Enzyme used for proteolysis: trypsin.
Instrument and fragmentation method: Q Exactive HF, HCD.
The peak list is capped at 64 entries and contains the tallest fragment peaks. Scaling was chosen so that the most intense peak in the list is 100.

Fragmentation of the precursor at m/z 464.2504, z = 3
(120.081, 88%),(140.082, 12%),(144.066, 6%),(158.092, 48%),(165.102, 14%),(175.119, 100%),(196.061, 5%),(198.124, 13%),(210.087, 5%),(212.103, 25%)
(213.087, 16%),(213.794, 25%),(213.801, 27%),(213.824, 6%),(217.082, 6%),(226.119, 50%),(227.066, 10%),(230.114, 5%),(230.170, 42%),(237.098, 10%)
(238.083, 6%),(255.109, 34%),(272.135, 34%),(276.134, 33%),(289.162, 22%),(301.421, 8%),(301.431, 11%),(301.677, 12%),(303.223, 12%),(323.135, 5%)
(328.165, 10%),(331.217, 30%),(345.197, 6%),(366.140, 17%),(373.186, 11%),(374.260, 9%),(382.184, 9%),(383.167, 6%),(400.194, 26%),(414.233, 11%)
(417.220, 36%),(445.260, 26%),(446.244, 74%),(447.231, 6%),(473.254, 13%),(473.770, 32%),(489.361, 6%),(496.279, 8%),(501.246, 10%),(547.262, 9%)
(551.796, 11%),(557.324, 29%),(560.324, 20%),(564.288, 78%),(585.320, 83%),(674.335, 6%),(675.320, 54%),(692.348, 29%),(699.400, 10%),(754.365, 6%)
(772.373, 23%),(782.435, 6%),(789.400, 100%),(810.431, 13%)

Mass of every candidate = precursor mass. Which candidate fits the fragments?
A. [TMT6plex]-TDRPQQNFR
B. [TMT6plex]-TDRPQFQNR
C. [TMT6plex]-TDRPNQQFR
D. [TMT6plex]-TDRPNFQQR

Select B ([TMT6plex]-TDRPQFQNR). b and y ions with a match: 10 for A, 13 for B, 8 for C and 8 for D.

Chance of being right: 0.99
What each peak is: 120.08: imm. F, 158.09: y1-NH3, 175.12: y1, 198.12: int PQ-CO, 226.12: int PQ, 230.17: whole tag, 272.14: y2-NH3, 276.13: int QF, 289.16: y2, 301.68: b3++, 303.22: a1, 331.22: b1, 373.19: int PQF, 400.19: y3-NH3, 414.23: b5++, 417.22: y3, 446.24: b2, 473.25: y7++, 501.25: int PQFQ, 547.26: y4-NH3, 551.80: b7++, 564.29: y4, 585.32: b3-NH3, 675.32: y5-NH3, 692.35: y5, 699.40: b4, 772.37: y6-NH3, 789.40: y6, 810.43: b5-NH3